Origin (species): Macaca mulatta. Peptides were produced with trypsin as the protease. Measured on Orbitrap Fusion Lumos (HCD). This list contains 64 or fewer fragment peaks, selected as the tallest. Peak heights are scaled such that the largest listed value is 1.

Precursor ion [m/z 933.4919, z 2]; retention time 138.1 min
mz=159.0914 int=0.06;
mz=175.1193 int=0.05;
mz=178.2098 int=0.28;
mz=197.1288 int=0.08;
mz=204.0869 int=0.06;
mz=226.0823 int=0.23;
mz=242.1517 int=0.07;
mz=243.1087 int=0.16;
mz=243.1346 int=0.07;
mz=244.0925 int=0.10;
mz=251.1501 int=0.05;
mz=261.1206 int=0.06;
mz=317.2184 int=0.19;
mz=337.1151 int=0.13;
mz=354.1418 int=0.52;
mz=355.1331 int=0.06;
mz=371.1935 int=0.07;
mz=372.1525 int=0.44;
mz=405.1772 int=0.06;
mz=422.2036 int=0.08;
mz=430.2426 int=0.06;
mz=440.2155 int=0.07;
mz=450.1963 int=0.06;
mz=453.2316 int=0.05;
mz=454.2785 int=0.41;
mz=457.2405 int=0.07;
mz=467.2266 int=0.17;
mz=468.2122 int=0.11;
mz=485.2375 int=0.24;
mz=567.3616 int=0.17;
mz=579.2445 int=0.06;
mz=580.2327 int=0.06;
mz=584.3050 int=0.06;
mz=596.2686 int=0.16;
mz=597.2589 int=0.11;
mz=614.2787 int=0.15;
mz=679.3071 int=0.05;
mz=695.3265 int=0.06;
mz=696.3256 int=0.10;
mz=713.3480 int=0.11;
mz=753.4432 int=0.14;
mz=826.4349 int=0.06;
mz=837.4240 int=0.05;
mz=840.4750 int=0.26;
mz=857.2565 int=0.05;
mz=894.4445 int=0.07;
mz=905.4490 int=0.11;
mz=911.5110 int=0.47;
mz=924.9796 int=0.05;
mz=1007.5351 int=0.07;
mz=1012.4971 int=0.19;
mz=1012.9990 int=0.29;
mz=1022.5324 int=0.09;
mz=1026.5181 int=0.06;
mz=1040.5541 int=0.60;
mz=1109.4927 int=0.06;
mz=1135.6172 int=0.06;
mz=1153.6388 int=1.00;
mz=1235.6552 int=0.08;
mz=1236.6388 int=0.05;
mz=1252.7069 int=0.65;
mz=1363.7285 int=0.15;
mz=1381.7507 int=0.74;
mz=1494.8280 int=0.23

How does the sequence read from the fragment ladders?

The precursor sits at m/z 933.4919 with charge 2+, so the neutral mass is 1864.969 Da.

y ions: C-terminus first, starting mass water plus a proton (19.018):
y(n) 317.2184: +298.2006 = a stretch of undetermined residues
y(n) 454.2785: +137.0601 = H
y(n) 567.3616: +113.0831 = L/I
y(n) 753.4432: +186.0816 = W
y(n) 840.4750: +87.0318 = S
y(n) 911.5110: +71.0360 = A
y(n) 1040.5541: +129.0431 = E
y(n) 1153.6388: +113.0847 = L/I
y(n) 1252.7069: +99.0681 = V
y(n) 1381.7507: +129.0438 = E
y(n) 1494.8280: +113.0773 = L/I
End of the y ladder to MH+: 371.15 = a stretch of undetermined residues

Series: b; read from: N-terminus; start: a proton (1.007):
b2 244.0925: +243.0852 = a gap consistent with D + Q, or E + N, or G + W
b3 372.1525: +128.0600 = Q
b4 485.2375: +113.0850 = L/I
b5 614.2787: +129.0412 = E
b6 713.3480: +99.0693 = V
b7 826.4349: +113.0869 = L/I
b9 1026.5181: +200.0832 = a gap consistent with A + E

From these steps alone: {243.0852}QLEVLEASWLH{298.2006}. L = Leu or Ile.

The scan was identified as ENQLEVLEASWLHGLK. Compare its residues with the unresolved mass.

243.0852 = EN (calculated 243.086)
298.2006 = GLK (calculated 298.200)
The peptide's calculated mass is 1864.968 Da.

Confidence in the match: secure
Labelled peaks:
m/z 317.22: y3
m/z 454.28: y4
m/z 567.36: y5
m/z 753.44: y6
m/z 840.48: y7
m/z 911.51: y8
m/z 1040.55: y9
m/z 1153.64: y10
m/z 1252.71: y11
m/z 1381.75: y12
m/z 1494.83: y13
m/z 244.09: b2
m/z 372.15: b3
m/z 485.24: b4
m/z 614.28: b5
m/z 713.35: b6
m/z 826.43: b7
m/z 1026.52: b9
m/z 1363.73: y12-H2O
m/z 226.08: b2-H2O
m/z 354.14: b3-H2O
m/z 467.23: b4-H2O
m/z 468.21: b4-NH3
m/z 596.27: b5-H2O
m/z 597.26: b5-NH3
m/z 696.33: b6-NH3
m/z 457.24: a4
m/z 924.98: precursor-NH3 2+
m/z 242.15: int. QL
m/z 243.11: int. NQ
m/z 243.13: int. LE
m/z 251.15: int. LH
m/z 371.19: int. QLE
m/z 159.09: imm. W